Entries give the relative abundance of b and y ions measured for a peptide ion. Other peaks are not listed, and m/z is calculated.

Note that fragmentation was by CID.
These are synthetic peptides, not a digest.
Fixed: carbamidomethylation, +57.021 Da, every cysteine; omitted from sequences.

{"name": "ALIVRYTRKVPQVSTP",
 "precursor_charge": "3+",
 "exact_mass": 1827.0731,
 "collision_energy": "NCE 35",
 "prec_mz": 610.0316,
 "peak_list": {"185.128": [8, "b2"],"217.118": [32, "y2"],"277.195": [1, "b5++"],"298.213": [5, "b3"],"304.150": [5, "y3"],"397.281": [1, "b4"],"403.219": [1, "y4"],"487.301": [11, "b8++"],"506.301": [4, "y9++"],"531.277": [1, "y5"],"551.348": [48, "b9++"],"556.825": [63, "y10++"],"600.882": [59, "b10++"],"628.330": [9, "y6"],"638.356": [1, "y11++"],"713.438": [65, "b12++"],"716.407": [2, "y12++"],"716.445": [2, "b6"],"727.398": [4, "y7"],"762.972": [337, "b13++"],"765.941": [33, "y13++"],"806.488": [239, "b14++"],"817.493": [1, "b7"],"822.483": [13, "y14++"],"855.493": [2, "y8"],"857.012": [999, "b15++"],"973.594": [1, "b8"],"1101.689": [1, "b9"],"1200.758": [1, "b10"],"1297.810": [1, "b11"]}}

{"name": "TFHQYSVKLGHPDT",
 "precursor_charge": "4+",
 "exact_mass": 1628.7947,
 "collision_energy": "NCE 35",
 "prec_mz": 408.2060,
 "peak_list": {"120.066": [48, "y1"],"193.595": [30, "b3++"],"235.092": [36, "y2"],"235.106": [36, "y4++"],"249.123": [302, "b2"],"256.473": [2, "y7+++"],"257.624": [29, "b4++"],"289.496": [13, "y8+++"],"318.507": [10, "y9+++"],"320.158": [93, "y6++"],"331.171": [41, "b8+++"],"332.145": [425, "y3"],"339.156": [43, "b5++"],"368.866": [82, "b9+++"],"372.861": [28, "y10+++"],"384.206": [69, "y7++"],"386.182": [149, "b3"],"415.547": [77, "y11+++"],"432.206": [22, "b7++"],"433.560": [573, "b11+++"],"433.740": [573, "y8++"],"461.233": [999, "y12+++"],"465.910": [13, "b12+++"],"469.204": [39, "y4"],"477.256": [302, "y9++"],"496.253": [47, "b8++"],"514.241": [25, "b4"],"526.226": [144, "y5"],"552.795": [35, "b9++"],"558.788": [115, "y10++"],"622.817": [86, "y11++"],"639.310": [72, "y6"],"649.836": [112, "b11++"],"677.304": [12, "b5"],"691.347": [14, "y12++"],"698.362": [7, "b12++"],"764.336": [26, "b6"],"767.405": [10, "y7"],"863.405": [33, "b7"],"866.473": [2, "y8"],"953.505": [2, "y9"],"991.500": [1, "b8"],"1161.605": [1, "b10"]}}

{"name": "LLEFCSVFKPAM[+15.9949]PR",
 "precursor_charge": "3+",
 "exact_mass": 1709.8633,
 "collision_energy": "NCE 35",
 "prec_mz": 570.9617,
 "peak_list": {"175.119": [1, "y1"],"210.107": [1, "y3++"],"227.175": [120, "b2"],"245.626": [1, "y4++"],"272.172": [1, "y2"],"294.152": [4, "y5++"],"356.218": [30, "b3"],"358.200": [18, "y6++"],"419.207": [4, "y3"],"431.734": [19, "y7++"],"481.268": [7, "y8++"],"503.286": [7, "b4"],"524.784": [30, "y9++"],"562.794": [11, "b9++"],"587.297": [51, "y5"],"604.799": [77, "y10++"],"646.839": [6, "b11++"],"663.317": [5, "b5"],"678.334": [311, "y11++"],"715.392": [2, "y6"],"720.357": [1, "b12++"],"742.855": [999, "y12++"],"750.349": [2, "b6"],"768.883": [2, "b13++"],"799.397": [141, "y13++"],"849.417": [5, "b7"],"862.460": [3, "y7"],"996.486": [13, "b8"]}}

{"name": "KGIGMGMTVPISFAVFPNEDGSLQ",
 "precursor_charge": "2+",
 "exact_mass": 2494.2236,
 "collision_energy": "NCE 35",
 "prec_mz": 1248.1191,
 "peak_list": {"356.229": [1, "b4"],"404.214": [9, "y4"],"487.270": [18, "b5"],"519.241": [16, "y5"],"544.291": [4, "b6"],"648.284": [24, "y6"],"660.346": [15, "b13++"],"675.332": [36, "b7"],"745.399": [8, "b15++"],"762.326": [49, "y7"],"776.379": [45, "b8"],"859.379": [999, "y8"],"867.460": [2, "b17++"],"875.448": [740, "b9"],"924.481": [2, "b18++"],"972.501": [17, "b10"],"1006.448": [889, "y9"],"1046.516": [16, "b20++"],"1075.026": [16, "b21++"],"1085.585": [216, "b11"],"1105.516": [118, "y10"],"1118.542": [21, "b22++"],"1172.617": [60, "b12"],"1175.084": [100, "b23++"],"1176.553": [138, "y11"],"1319.685": [145, "b13"],"1323.622": [32, "y12"],"1390.722": [158, "b14"],"1410.654": [125, "y13"],"1489.791": [737, "b15"],"1523.738": [6, "y14"],"1620.790": [477, "y15"],"1636.859": [882, "b16"],"1719.859": [20, "y16"],"1733.912": [14, "b17"],"1820.906": [7, "y17"],"1847.955": [9, "b18"],"1951.947": [6, "y18"],"1976.997": [27, "b19"]}}

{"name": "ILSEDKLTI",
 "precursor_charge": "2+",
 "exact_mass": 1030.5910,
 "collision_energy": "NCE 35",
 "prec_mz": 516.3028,
 "peak_list": {"227.175": [274, "b2"],"233.150": [89, "y2"],"295.181": [1, "y5++"],"314.207": [31, "b3"],"346.234": [4, "y3"],"400.232": [18, "b7++"],"403.219": [54, "y7++"],"443.250": [23, "b4"],"450.755": [140, "b8++"],"459.761": [84, "y8++"],"474.329": [23, "y4"],"558.277": [15, "b5"],"589.356": [53, "y5"],"686.372": [19, "b6"],"718.398": [50, "y6"],"799.456": [161, "b7"],"805.430": [999, "y7"],"900.504": [123, "b8"],"918.514": [41, "y8"]}}

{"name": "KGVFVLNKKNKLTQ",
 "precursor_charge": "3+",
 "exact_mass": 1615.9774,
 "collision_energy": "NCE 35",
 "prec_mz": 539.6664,
 "peak_list": {"186.124": [4, "b2"],"245.155": [2, "y4++"],"248.124": [15, "y2"],"266.168": [2, "b5++"],"285.192": [8, "b3"],"302.177": [2, "y5++"],"361.208": [8, "y3"],"366.224": [46, "y6++"],"379.732": [2, "b7++"],"430.272": [35, "y7++"],"432.261": [20, "b4"],"443.779": [11, "b8++"],"487.293": [40, "y8++"],"489.303": [31, "y4"],"507.827": [58, "b9++"],"531.329": [57, "b5"],"543.835": [10, "y9++"],"564.848": [28, "b10++"],"593.369": [46, "y10++"],"603.346": [59, "y5"],"628.896": [32, "b11++"],"644.413": [41, "b6"],"666.904": [149, "y11++"],"685.438": [91, "b12++"],"716.438": [144, "y12++"],"731.441": [79, "y6"],"735.961": [468, "b13++"],"744.948": [999, "y13++"],"758.456": [22, "b7"],"859.536": [17, "y7"],"886.551": [42, "b8"],"973.579": [12, "y8"],"1014.646": [2, "b9"],"1086.663": [5, "y9"],"1128.689": [3, "b10"],"1185.731": [1, "y10"],"1256.784": [1, "b11"],"1332.800": [1, "y11"],"1369.868": [1, "b12"]}}

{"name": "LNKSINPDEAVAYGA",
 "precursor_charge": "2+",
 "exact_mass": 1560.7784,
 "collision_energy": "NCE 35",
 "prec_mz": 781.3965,
 "peak_list": {"228.134": [8, "b2"],"310.140": [9, "y3"],"356.229": [44, "b3"],"381.177": [175, "y4"],"384.224": [6, "b7++"],"443.261": [45, "b4"],"480.245": [7, "y5"],"506.259": [11, "b9++"],"551.282": [96, "y6"],"556.345": [239, "b5"],"591.312": [77, "b11++"],"667.833": [38, "y13++"],"670.388": [898, "b6"],"680.325": [236, "y7"],"708.362": [41, "b13++"],"724.854": [61, "y14++"],"736.873": [868, "b14++"],"767.441": [50, "b7"],"795.352": [20, "y8"],"882.468": [105, "b8"],"892.405": [999, "y9"],"1006.448": [346, "y10"],"1011.511": [200, "b9"],"1082.548": [10, "b10"],"1119.532": [32, "y11"],"1181.616": [480, "b11"],"1206.564": [72, "y12"],"1252.653": [1, "b12"],"1334.659": [29, "y13"],"1415.717": [2, "b13"],"1448.702": [3, "y14"],"1472.738": [1, "b14"]}}

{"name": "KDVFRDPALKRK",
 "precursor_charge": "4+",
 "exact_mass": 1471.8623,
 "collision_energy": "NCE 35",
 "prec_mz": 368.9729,
 "peak_list": {"147.113": [4, "y1"],"152.111": [1, "y2++"],"182.136": [1, "y4+++"],"216.127": [2, "b5+++"],"216.158": [2, "y3++"],"238.166": [1, "y6+++"],"244.129": [2, "b2"],"272.700": [9, "y4++"],"286.820": [1, "b7+++"],"303.214": [8, "y2"],"308.219": [4, "y5++"],"310.500": [1, "b8+++"],"323.687": [4, "b5++"],"328.542": [2, "y8+++"],"343.198": [2, "b3"],"348.194": [154, "b9+++"],"356.745": [999, "y6++"],"377.565": [2, "y9+++"],"381.201": [365, "b6++"],"410.587": [42, "y10+++"],"414.259": [6, "y7++"],"429.727": [2, "b7++"],"431.309": [21, "y3"],"448.930": [246, "y11+++"],"465.246": [10, "b8++"],"490.266": [1, "b4"],"492.309": [1, "y8++"],"521.788": [2, "b9++"],"544.393": [19, "y4"],"565.843": [5, "y9++"],"585.835": [1, "b10++"],"615.378": [9, "y10++"],"615.430": [9, "y5"],"646.367": [1, "b5"],"712.483": [1, "y6"],"761.394": [1, "b6"],"929.484": [1, "b8"]}}

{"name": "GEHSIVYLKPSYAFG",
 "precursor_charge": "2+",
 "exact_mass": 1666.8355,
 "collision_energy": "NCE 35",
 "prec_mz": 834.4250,
 "peak_list": {"294.145": [11, "y3"],"324.130": [53, "b3"],"385.198": [21, "y7++"],"411.162": [81, "b4"],"450.235": [14, "b8++"],"457.208": [18, "y4"],"514.282": [11, "b9++"],"523.271": [24, "y9++"],"524.246": [243, "b5"],"544.240": [27, "y5"],"606.325": [54, "b11++"],"623.315": [641, "b6"],"629.348": [59, "y11++"],"641.293": [498, "y6"],"687.856": [111, "b12++"],"723.375": [587, "b13++"],"741.393": [641, "y13++"],"769.388": [727, "y7"],"786.378": [420, "b7"],"796.909": [828, "b14++"],"805.914": [47, "y14++"],"882.472": [300, "y8"],"899.462": [999, "b8"],"1027.557": [330, "b9"],"1045.535": [652, "y9"],"1124.610": [23, "b10"],"1144.604": [827, "y10"],"1211.642": [23, "b11"],"1257.688": [111, "y11"],"1344.720": [137, "y12"],"1374.705": [37, "b12"],"1445.742": [109, "b13"]}}

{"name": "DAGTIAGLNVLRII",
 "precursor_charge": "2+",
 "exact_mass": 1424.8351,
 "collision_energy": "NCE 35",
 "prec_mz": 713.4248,
 "peak_list": {"244.093": [6, "b3"],"245.186": [77, "y2"],"345.140": [59, "b4"],"401.287": [204, "y3"],"458.225": [55, "b5"],"514.371": [222, "y4"],"529.262": [73, "b6"],"541.358": [67, "y10++"],"586.283": [83, "b7"],"591.336": [793, "b12++"],"591.882": [793, "y11++"],"613.440": [156, "y5"],"620.393": [190, "y12++"],"647.878": [999, "b13++"],"655.911": [88, "y13++"],"699.367": [95, "b8"],"727.482": [104, "y6"],"813.410": [83, "b9"],"840.567": [54, "y7"],"897.588": [217, "y8"],"912.479": [152, "b10"],"968.625": [242, "y9"],"1025.563": [160, "b11"],"1081.709": [76, "y10"],"1181.664": [252, "b12"],"1182.757": [167, "y11"],"1239.778": [12, "y12"],"1294.748": [18, "b13"]}}

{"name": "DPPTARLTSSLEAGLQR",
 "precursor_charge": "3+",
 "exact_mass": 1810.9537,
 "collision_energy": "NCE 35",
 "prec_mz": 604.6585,
 "peak_list": {"175.119": [31, "y1"],"208.634": [4, "y3++"],"213.087": [48, "b2"],"237.145": [3, "y4++"],"303.178": [131, "y2"],"310.140": [18, "b3"],"319.666": [10, "b6++"],"337.185": [23, "y6++"],"376.208": [39, "b7++"],"393.727": [30, "y7++"],"411.187": [28, "b4"],"416.262": [230, "y3"],"426.732": [182, "b8++"],"437.243": [37, "y8++"],"470.248": [71, "b9++"],"473.283": [818, "y4"],"480.759": [33, "y9++"],"482.225": [41, "b5"],"513.764": [110, "b10++"],"531.283": [74, "y10++"],"544.320": [534, "y5"],"570.306": [585, "b11++"],"634.828": [540, "b12++"],"638.326": [42, "b6"],"665.875": [65, "y12++"],"670.346": [770, "b13++"],"673.363": [695, "y6"],"698.857": [413, "b14++"],"701.394": [68, "y13++"],"751.410": [83, "b7"],"751.918": [83, "y14++"],"755.399": [277, "b15++"],"786.447": [131, "y7"],"800.444": [999, "y15++"],"819.428": [249, "b16++"],"852.457": [66, "b8"],"873.479": [49, "y8"],"939.489": [30, "b9"],"960.511": [61, "y9"],"1026.521": [46, "b10"],"1061.559": [9, "y10"],"1139.605": [27, "b11"],"1268.648": [6, "b12"]}}